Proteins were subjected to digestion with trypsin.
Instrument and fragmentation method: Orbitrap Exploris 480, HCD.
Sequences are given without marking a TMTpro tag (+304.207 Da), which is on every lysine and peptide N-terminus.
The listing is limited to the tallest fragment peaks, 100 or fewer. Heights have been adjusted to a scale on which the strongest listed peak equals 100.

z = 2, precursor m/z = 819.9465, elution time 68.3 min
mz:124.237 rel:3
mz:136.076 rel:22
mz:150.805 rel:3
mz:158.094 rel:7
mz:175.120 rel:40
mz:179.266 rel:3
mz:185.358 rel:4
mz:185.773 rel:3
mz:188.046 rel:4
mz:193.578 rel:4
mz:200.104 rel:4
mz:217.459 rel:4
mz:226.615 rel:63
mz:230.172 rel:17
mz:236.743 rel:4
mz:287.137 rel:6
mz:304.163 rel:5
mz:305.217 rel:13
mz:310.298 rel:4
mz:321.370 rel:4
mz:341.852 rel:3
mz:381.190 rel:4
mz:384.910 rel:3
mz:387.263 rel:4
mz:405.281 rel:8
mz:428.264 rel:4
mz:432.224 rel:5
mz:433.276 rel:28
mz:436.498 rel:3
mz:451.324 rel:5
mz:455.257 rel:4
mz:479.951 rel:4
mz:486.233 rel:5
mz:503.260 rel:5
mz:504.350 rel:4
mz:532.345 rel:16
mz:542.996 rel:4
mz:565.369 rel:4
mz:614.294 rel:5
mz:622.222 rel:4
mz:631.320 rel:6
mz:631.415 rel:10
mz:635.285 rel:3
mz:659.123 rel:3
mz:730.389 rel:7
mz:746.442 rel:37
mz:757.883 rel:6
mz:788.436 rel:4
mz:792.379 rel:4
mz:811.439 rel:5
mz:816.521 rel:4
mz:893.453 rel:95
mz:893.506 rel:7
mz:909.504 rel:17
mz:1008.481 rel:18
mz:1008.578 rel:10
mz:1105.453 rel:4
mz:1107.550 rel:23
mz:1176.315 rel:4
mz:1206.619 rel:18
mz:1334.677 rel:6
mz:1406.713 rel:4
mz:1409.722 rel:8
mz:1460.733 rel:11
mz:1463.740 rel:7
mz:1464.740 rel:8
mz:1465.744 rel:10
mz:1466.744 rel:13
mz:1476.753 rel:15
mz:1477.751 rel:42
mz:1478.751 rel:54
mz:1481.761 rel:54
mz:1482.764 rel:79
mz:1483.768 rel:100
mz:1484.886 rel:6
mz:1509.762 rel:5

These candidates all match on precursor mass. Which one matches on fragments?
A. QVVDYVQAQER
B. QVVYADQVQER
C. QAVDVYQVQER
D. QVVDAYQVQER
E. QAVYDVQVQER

Chosen: A (QVVDYVQAQER). The b and y ions that match come to 16 for A, 10 for B, 6 for C, 12 for D and 6 for E.

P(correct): 99%
Matched peaks:
y7	893.453
y1	175.120
b4	746.442
b1	433.276
y9	1107.550
imm Y	136.076
y10	1206.619
y8	1008.481
b5	909.504
b2	532.345
cleaved tag	305.217
b3	631.415
b6	1008.578
a1	405.281
y1-17	158.094
y6	730.389
y5	631.320
y2-17	287.137
y5-17	614.294
prec-17(2+)	811.439
y4-17	486.233
y2	304.163
y3	432.224
y4	503.260
a2	504.350